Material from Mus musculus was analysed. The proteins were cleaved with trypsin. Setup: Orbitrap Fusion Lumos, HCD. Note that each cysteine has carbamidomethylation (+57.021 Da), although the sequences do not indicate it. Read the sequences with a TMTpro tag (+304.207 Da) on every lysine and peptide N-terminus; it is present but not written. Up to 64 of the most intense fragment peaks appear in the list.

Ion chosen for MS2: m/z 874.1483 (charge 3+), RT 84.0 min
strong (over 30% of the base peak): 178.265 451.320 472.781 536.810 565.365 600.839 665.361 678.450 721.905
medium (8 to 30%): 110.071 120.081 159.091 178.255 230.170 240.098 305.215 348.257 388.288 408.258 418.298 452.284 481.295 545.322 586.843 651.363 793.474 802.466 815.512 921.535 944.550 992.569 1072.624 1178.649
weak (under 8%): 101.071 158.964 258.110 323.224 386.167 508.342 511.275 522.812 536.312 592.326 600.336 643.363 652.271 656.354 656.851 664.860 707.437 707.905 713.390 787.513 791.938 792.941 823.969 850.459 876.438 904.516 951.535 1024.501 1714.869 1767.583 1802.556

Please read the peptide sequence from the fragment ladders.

The precursor at m/z 874.1483, charge 3+, has a neutral mass of 2619.423 Da.

The y ladder begins at 19.018 (water plus a proton) and is read from the C-terminus:
y1 451.320: +432.302 = K(+304.21)
y 793.474: +342.154 = a gap, not read here
y 921.535: +128.061 = Q
y 992.569: +71.034 = A
y 1178.649: +186.080 = W
Step from the final y ion to the whole peptide (MH+): 1441.78 = a gap, not read here

Beginning at a proton (1.007), read the b ions from the N-terminus:
b1 452.284: +451.277 = F with the terminal +304.21
b2 565.365: +113.081 = L/I
b3 678.450: +113.085 = L/I
b4 815.512: +137.062 = H
b5 944.550: +129.038 = E
b6 1072.624: +128.074 = Q

Joining the ladders at b 1072.624 and y 1178.649: 370.16 = a gap, not read here

What the steps support is FLLHEQ(370.16 Da)WAQ(342.154 Da)K; they leave the rest open. Mass does not tell L from I, so L stands for either.

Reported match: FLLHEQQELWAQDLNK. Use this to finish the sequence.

370.16 = QEL (calculated 370.185)
342.154 = DLN (calculated 342.154)
Calculated mass 2619.431 Da; observed 2619.423 Da.

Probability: 99%
Fragment annotation: 101.071: imm(Q), 110.071: imm(H), 120.081: imm(F), 159.091: imm(W), 240.098: int EQ-H2O, 258.110: int EQ, 305.215: cleaved tag, 386.167: int EQQ, 408.258: b4 2+, 451.320: y1, 452.284: b1, 472.781: b5 2+, 536.810: b6 2+, 565.365: b2, 592.326: b7-NH3 2+, 600.839: b7 2+, 656.354: b8-H2O 2+, 656.851: b8-NH3 2+, 665.361: b8 2+, 678.450: b3, 713.390: b9-NH3 2+, 721.905: b9 2+, 787.513: a4, 793.474: y4, 815.512: b4, 850.459: b11 2+, 904.516: y5-NH3, 921.535: y5, 944.550: b5, 992.569: y6, 1072.624: b6, 1178.649: y7